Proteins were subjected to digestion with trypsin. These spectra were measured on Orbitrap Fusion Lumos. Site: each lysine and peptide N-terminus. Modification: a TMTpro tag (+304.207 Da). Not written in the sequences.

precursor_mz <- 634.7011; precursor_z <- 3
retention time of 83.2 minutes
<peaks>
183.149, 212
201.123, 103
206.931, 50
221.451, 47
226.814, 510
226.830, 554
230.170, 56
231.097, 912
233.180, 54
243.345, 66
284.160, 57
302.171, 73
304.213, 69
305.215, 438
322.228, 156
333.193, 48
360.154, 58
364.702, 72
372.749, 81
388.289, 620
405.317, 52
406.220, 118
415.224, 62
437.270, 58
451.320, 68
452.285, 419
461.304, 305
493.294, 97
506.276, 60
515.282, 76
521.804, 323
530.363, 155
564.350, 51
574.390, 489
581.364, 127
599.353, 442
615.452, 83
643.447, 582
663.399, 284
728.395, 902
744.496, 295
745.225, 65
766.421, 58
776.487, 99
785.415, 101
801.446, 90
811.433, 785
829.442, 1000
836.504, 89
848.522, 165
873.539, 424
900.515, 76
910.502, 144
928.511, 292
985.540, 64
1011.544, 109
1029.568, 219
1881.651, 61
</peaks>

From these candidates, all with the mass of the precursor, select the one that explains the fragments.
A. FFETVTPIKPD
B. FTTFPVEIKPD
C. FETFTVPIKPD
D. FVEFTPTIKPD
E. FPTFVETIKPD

Candidate A: FFETVTPIKPD.

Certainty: 0.99
Peak labels:
829.442: b4
231.097: y2
728.395: b3
811.433: b4-H2O
643.447: PIK internal
599.353: b2
305.215: intact tag
873.539: y5
452.285: b1
744.496: TPIK internal
928.511: b5
663.399: y3
1029.568: b6
530.363: KP internal
910.502: b5-H2O
1011.544: b6-H2O
201.123: TV internal
776.487: y4
801.446: a4
836.504: b9 2+
900.515: a5
302.171: TVT internal
437.270: y5 2+
284.160: TVT-H2O internal